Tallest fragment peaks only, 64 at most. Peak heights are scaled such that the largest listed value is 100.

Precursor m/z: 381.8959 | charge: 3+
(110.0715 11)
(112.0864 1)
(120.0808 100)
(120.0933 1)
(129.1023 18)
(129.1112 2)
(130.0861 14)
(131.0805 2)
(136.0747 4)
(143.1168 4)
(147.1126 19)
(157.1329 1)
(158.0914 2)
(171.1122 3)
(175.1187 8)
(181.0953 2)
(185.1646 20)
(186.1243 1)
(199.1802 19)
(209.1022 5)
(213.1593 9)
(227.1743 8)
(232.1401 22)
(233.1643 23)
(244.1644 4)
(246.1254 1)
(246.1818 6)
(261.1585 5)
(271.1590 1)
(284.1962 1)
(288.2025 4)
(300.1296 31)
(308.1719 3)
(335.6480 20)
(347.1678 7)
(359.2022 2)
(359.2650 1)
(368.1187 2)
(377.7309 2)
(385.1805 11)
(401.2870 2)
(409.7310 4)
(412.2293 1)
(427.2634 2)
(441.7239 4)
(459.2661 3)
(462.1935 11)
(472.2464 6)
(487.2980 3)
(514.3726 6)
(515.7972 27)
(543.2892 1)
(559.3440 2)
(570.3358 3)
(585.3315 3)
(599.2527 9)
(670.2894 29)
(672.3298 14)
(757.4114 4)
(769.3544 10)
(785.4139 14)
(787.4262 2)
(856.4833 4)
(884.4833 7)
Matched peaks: 147.1126 = y(1) +K, 246.1818 = y(2) +V, 359.2650 = y(3) +L, 559.3440 = y(5) +AE, 515.7972 = y(9) 2+, 585.3315 = b(5), 785.4139 = b(7) +AE, 129.1023 = y(1)-H2O, 130.0861 = y(1)-NH3, 112.0864 = imm(R-NH3)
Proposed peptide: ISRLDAELVK
Posterior probability: 90%
Precursor error: -0.0 ppm; From protein: Charged multivesicular body protein 5 (CHMP5, Q9NZZ3); Species: Homo sapiens; Precursor neutral mass: 1142.666 Da; Order not shown by the fragments: S2-D5, A6-E7
Probable second peptide in the scan: FLIVAHDDGR (3+, m/z 381.54): 175.1187 = y(1), 232.1401 = y(2), 261.1585 = b(2), 347.1678 = y(3), 462.1935 = y(4), 599.2527 = y(5), 670.2894 = y(6), 769.3544 = y(7)

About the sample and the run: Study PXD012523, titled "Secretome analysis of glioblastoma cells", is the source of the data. The material is from Homo sapiens. The study asks which proteins glioblastoma cells secrete under hypoxia in a PERK-dependent way. Conditioned serum-free media from LN308 cells were collected after 72 h under hypoxia or normoxia, with or without the PERK inhibitor GSK2606414, and analysed by label-free shotgun proteomics. Proteins were proteolysed with trypsin. Spectra from Q Exactive, fragmentation method HCD.